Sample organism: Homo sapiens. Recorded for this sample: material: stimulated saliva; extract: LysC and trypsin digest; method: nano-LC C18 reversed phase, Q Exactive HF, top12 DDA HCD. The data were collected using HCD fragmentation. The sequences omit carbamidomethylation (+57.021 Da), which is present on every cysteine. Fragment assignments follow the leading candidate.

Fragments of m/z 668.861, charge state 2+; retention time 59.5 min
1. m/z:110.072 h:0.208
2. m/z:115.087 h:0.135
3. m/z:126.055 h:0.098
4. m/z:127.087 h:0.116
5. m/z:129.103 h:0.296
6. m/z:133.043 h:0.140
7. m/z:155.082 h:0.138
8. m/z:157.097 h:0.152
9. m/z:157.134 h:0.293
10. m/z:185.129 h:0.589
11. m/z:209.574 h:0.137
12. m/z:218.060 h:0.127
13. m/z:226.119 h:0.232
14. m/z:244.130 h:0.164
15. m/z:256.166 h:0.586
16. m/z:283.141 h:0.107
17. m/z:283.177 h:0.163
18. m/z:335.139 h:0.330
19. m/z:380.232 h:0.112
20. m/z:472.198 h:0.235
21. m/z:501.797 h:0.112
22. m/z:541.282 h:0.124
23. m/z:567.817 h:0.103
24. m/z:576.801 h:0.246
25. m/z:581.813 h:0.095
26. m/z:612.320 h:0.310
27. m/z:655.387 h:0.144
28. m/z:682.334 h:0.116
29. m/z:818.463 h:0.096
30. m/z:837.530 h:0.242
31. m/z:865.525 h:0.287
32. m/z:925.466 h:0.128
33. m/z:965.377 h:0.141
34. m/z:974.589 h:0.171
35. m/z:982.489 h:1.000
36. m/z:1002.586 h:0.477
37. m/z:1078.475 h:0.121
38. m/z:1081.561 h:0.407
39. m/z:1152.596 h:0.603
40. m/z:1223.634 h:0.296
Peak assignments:
| m/z | ion |
|---|---|
| 335.139 | y3+ |
| 472.198 | y4+ |
| 682.334 | y6+ |
| 925.466 | y8+ |
| 982.489 | y9+ |
| 1081.561 | y10+ |
| 541.282 | y10++ |
| 1152.596 | y11+ |
| 576.801 | y11++ |
| 1223.634 | y12+ |
| 612.320 | y12++ |
| 185.129 | b2+ |
| 256.166 | b3+ |
| 655.387 | b7+ |
| 865.525 | b9+ |
| 1002.586 | b10+ |
| 501.797 | b10++ |
| 581.813 | b11++ |
| 157.097 | y2-H2O+ |
| 157.134 | a2+ |
| 837.530 | a9+ |
| 974.589 | a10+ |
| 218.060 | int. CG |
| 226.119 | int. VGS-H2O |
| 244.130 | int. VGS |
| 110.072 | immonium H |
| 133.043 | immonium C(cam) |
Candidates, best first: {"IAAVGSRPIHCGV": 0.99}
Formula: C57H97N19O16S
Explained intensity: 82%
Bonds covered: 9 of 12
Measured neutral mass: 1335.707 Da
Stretches of unproven order: S6-R7, P8-I9, G12-V13